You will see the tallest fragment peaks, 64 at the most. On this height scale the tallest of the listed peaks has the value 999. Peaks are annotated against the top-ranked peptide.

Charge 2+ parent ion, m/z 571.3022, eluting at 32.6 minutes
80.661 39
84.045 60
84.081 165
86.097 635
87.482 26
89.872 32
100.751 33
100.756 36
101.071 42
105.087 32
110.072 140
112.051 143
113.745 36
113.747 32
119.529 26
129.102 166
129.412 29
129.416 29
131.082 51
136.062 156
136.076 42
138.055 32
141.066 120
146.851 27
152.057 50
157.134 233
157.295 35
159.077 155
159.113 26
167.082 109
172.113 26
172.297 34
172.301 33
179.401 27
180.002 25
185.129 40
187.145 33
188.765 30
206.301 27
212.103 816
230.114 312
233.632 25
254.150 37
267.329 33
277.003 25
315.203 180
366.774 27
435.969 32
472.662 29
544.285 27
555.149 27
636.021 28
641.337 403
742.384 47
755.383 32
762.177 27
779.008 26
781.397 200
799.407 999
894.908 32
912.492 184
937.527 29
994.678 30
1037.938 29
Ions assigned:
| m/z | ion |
|---|---|
| 544.29 | y_5 |
| 641.34 | y_6 +P |
| 742.38 | y_7 +T |
| 799.41 | y_8 +G |
| 912.49 | y_9 +I |
| 159.08 | b_2 +AS |
| 230.11 | b_3 +A |
| 781.40 | y_8-H2O |
| 141.07 | b_2-H2O |
| 212.10 | b_3-H2O |
| 131.08 | a_2 |
| 157.13 | AI-CO internal |
| 185.13 | AI internal |
| 86.10 | imm(L/I) |
Shortlist:
1. ASAIGTPNTGPR, almost certain, 99%
Formula: C47H80N16O17
Precursor mass error: +1.0 ppm
Backbone bonds with an ion: 6 of 11
Measured neutral mass: 1140.590 Da
Order not shown by the fragments: A1-S2, N8-R12

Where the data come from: Digestion enzyme: trypsin. Tandem mass spectra were obtained on Q Exactive.